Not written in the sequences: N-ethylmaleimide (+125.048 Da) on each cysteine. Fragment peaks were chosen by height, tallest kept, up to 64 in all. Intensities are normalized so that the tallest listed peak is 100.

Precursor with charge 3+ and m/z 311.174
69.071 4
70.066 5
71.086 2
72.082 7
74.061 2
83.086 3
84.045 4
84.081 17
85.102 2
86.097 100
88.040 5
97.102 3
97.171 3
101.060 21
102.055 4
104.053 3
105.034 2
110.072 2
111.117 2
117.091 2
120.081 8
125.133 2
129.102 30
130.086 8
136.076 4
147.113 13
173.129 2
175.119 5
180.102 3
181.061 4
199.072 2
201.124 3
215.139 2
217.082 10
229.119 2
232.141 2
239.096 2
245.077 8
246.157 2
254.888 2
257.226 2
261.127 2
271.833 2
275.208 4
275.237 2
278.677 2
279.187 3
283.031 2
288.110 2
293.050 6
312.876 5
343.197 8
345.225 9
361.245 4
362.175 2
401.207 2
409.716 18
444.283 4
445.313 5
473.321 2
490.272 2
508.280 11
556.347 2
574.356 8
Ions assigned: 147.113: y1 +K | 74.061: y1++ | 275.208: y2 +K | 445.313: y4 +GI | 574.356: y5 +E | 409.716: y7++ +DE | 229.119: b2 +LD | 129.102: y1-H2O | 130.086: y1-NH3 | 556.347: y5-H2O | 278.677: y5-H2O++ | 343.197: y6-H2O++ | 401.207: y7-NH3++ | 201.124: a2 | 217.082: int. DE-CO | 245.077: int. DE | 84.045: immonium E-H2O | 84.081: immonium K-NH3 | 86.097: immonium L/I | 88.040: immonium D | 102.055: immonium E
Assignment: LDEEGIKK - almost certain
Monoisotopic mass: 930.5022 Da
Cleavages seen: 6 of 7
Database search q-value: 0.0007
Protein: Eukaryotic translation initiation factor 3 subunit A (eIF3a, Q9VN25)
Observed mass: 930.500 Da

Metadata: The sample under study is from Drosophila melanogaster. Experimental condition: strain: S2R+; material: cells; genotype: control knockdown (lacZ dsRNA). Proteins were proteolysed with trypsin. Precursors were fragmented using HCD; instrument: Q Exactive Plus.